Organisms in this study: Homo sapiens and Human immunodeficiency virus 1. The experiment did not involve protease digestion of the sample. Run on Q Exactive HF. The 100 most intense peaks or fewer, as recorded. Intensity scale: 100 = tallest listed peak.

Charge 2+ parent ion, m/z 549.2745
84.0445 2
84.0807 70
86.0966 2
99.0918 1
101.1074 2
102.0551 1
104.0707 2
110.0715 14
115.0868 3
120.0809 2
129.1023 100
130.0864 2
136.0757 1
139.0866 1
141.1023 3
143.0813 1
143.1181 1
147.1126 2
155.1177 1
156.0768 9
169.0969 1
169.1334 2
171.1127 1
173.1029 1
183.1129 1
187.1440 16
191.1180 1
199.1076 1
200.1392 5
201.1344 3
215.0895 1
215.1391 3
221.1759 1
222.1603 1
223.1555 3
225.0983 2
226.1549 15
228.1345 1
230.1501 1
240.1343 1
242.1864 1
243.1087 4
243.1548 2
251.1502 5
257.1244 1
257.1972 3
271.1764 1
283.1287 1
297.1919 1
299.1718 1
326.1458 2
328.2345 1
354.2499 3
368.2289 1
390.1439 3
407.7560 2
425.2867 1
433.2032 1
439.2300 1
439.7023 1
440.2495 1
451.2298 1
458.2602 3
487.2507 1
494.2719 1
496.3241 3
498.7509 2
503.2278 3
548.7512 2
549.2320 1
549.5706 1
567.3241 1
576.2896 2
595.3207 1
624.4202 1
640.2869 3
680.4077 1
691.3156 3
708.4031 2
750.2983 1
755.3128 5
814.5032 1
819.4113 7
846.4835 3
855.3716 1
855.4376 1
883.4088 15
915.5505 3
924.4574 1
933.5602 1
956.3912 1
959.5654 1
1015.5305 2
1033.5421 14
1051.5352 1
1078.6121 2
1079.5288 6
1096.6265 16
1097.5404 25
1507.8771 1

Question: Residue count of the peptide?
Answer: It contains 9 residues.

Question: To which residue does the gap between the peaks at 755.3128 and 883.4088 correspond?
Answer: Gap of 128.0960 observed, consistent with residue mass 128.0950 for lysine (K).

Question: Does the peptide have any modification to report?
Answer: Reportable modification: yes; oxidation on M7.

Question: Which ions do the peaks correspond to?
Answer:
- y1, 156.0768
- y2, 243.1087
- y3, 390.1439
- y4, 503.2278
- y5, 640.2869
- y6, 755.3128
- y7, 883.4088
- y8^2+, 498.7509
- b2, 215.1391
- b4, 458.2602
- b5, 595.3207
- b6, 708.4031
- b7, 855.4376
- y2-H2O, 225.0983
- y3-CH4SO, 326.1458
- y4-CH4SO, 439.2300
- y5-CH4SO, 576.2896
- y6-CH4SO, 691.3156
- y7-CH4SO, 819.4113
- y7-H2O^2+, 433.2032
- b4-H2O, 440.2495
- b8-H2O, 924.4574
- a2, 187.1440
- a5, 567.3241
- a6, 680.4077
- prec, 1097.5404
- imm K-NH3, 84.0807
- imm L/I, 86.0966
- imm K, 101.1074
- imm H, 110.0715

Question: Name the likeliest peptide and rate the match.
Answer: TLKDHIM[Oxidation]SH - 0.99
Apparently also in the isolation window: HLKKHGLTY/2 at m/z 548.82, with b2 251.1502, y2 283.1287, b7 814.5032, y7 846.4835, b8 915.5505, y8 959.5654